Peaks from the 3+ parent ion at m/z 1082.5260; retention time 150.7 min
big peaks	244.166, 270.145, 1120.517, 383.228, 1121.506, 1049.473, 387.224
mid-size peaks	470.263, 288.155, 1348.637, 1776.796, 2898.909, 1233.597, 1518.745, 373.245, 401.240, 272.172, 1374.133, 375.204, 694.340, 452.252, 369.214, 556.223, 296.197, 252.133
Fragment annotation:
m/z 244.17: y2
m/z 375.20: y3
m/z 1049.47: y9
m/z 1120.52: y10
m/z 1233.60: y11
m/z 1518.75: y14
m/z 1776.80: y16
m/z 288.16: b3
m/z 401.24: b4
m/z 270.15: b3-H2O
m/z 383.23: b4-H2O
m/z 1348.64: b25-NH3^2
m/z 373.25: a4
m/z 387.22: internal SSIV
m/z 556.22: internal PDLDD
Candidates:
1. ISSIVTPDLDDNKAEEGDILAEC[+57.0215]INSAMPK, high
PTMs: carbamidomethylation on C23
Monoisotopic mass: 3244.5479 Da
Precursor error: +2.5 ppm
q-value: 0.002
Protein match: Adenomatous polyposis coli protein (Apc, Q61315)
Position in protein: 1703-1732
Taxon: Mus musculus
Measured neutral mass: 3244.556 Da
Order not fixed by the main ion series: I1-S3, V5-A14, G17-I19, E22-A27, P29-K30

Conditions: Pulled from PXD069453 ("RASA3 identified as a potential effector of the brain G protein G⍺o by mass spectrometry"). Organism: Mus musculus. The sample: material: whole brain lysate immunoprecipitate; treatment: anti-Gαo IP, GDP; dose: 100 µM nucleotide; extract: gel plug in-gel tryptic digest. The digest was prepared with trypsin. The spectra were recorded on Q Exactive Plus.